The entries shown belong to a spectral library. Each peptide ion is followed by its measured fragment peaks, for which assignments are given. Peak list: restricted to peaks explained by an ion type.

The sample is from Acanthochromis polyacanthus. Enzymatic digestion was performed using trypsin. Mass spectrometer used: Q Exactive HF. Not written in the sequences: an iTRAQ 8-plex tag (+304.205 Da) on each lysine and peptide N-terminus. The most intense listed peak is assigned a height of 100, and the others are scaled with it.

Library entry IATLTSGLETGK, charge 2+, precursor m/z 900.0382
-----
- 305.210[46.50] (whole tag)
- 390.298[16.37] (a(1))
- 418.294[100.00] (b(1))
- 451.316[56.44] (y(1))
- 489.333[41.82] (b(2))
- 508.338[17.62] (y(2))
- 572.366[11.94] (b(3)-H2O)
- 590.380[21.23] (b(3))
- 609.385[18.46] (y(3))
- 685.452[10.47] (b(4)-H2O)
- 691.392[7.83] (y(11)^2+)
- 703.467[17.18] (b(4))
- 738.424[10.32] (y(4))
- 804.520[10.21] (b(5))
- 891.539[5.83] (b(6))
- 908.535[9.68] (y(6))
- 948.565[6.04] (b(7))
- 995.567[12.99] (y(7))
- 1096.608[15.97] (y(8))
- 1190.691[9.82] (b(9))
- 1209.695[8.29] (y(9))
- 1310.754[10.22] (y(10))
- 1381.786[23.64] (y(11))
-----
Posterior probability: 0.99

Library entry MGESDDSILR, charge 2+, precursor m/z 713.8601
-----
- 112.087[14.08] (immonium R-NH3)
- 158.092[8.12] (y(1)-NH3)
- 175.119[100.00] (y(1))
- 271.177[19.03] (y(2)-NH3)
- 288.203[3.99] (y(2))
- 305.210[17.46] (whole tag)
- 408.256[7.97] (a(1))
- 436.251[36.05] (b(1))
- 488.319[64.15] (y(4))
- 493.274[5.61] (b(2))
- 603.346[26.34] (y(5))
- 622.311[7.02] (b(3))
- 805.402[19.39] (y(7))
- 824.372[12.43] (b(5))
- 939.402[13.67] (b(6))
- 991.470[38.99] (y(9))
- 1008.422[4.79] (b(7)-H2O)
- 1026.431[8.04] (b(7))
-----
Posterior probability: 0.99

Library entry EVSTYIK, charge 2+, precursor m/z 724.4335
-----
- 136.076[5.81] (immonium Y)
- 305.210[12.81] (whole tag)
- 406.253[4.73] (a(1))
- 434.253[100.00] (b(1))
- 451.317[49.40] (y(1))
- 505.325[5.19] (a(2))
- 533.326[35.62] (b(2))
- 564.400[7.02] (y(2))
- 620.350[12.71] (b(3))
- 703.387[6.74] (b(4)-H2O)
- 721.399[13.48] (b(4))
- 727.462[12.40] (y(3))
- 866.451[7.35] (b(5)-H2O)
- 884.464[21.88] (b(5))
- 915.547[15.60] (y(5))
- 997.537[13.36] (b(6))
- 1014.597[14.98] (y(6))
-----
Posterior probability: 0.99

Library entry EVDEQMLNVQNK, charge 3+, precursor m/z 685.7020
-----
- 101.071[24.05] (immonium Q)
- 102.055[12.88] (immonium E)
- 104.053[53.58] (immonium M)
- 305.211[46.58] (whole tag)
- 434.253[76.79] (b(1))
- 451.317[70.74] (y(1))
- 533.322[46.98] (b(2))
- 565.362[40.80] (y(2))
- 648.348[55.79] (b(3))
- 675.406[13.68] (y(3)-H2O)
- 676.391[37.28] (y(3)-NH3)
- 693.417[37.74] (y(3))
- 777.390[31.57] (b(4))
- 792.491[10.97] (y(4))
- 877.456[12.09] (a(5))
- 905.449[100.00] (b(5))
- 1008.490[10.34] (a(6))
- 1036.490[45.33] (b(6))
- 1149.575[10.98] (b(7))
-----
Posterior probability: 0.99